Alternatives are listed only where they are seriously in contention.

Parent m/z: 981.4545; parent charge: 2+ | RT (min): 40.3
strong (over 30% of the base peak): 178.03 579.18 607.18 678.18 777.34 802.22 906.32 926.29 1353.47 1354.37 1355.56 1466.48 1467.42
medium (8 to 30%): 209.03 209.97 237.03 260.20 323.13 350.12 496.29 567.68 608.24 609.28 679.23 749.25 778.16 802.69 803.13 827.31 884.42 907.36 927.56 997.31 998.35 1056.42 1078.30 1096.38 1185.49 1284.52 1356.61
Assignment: [-17.0265]-QQTEHAVEGDC[+57.0215]DIHVLK, confident, 99%
Modifications: cyclisation to pyroglutamate on the N-terminus and carbamidomethylation on C11; Theoretical neutral mass: 1960.8949 Da; Intensity explained: 78%; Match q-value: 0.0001; Observed mass: 1960.894 Da; Order not shown by the fragments: Q2-H5, G9-D10, C11-D12, L16-K17
Marked peaks: 260.20 [y2+], 323.13 [b3-H2O+], 496.29 [y4+], 579.18 [a5+], 607.18 [b5+], 608.24 [b5+ isotope], 609.28 [y5+], 678.18 [b6+], 679.23 [b6+ isotope], 749.25 [a7+], 777.34 [b7+], 778.16 [b7+ isotope], 802.22 [b14++], 884.42 [y7+], 906.32 [b8+], 907.36 [b8+ isotope], 926.29 [y16++], 1056.42 [y9+], 1078.30 [b10+], 1185.49 [y10+], 1284.52 [y11+], 1353.47 [b12+], 1354.37 [b12+ isotope], 1355.56 [y12+], 1356.61 [y12+ isotope], 1466.48 [b13+], 1467.42 [b13+ isotope]

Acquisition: Enzyme used for proteolysis: trypsin. Fragmentation type: HCD. MS2 resolution: low (0.5 m/z tolerance).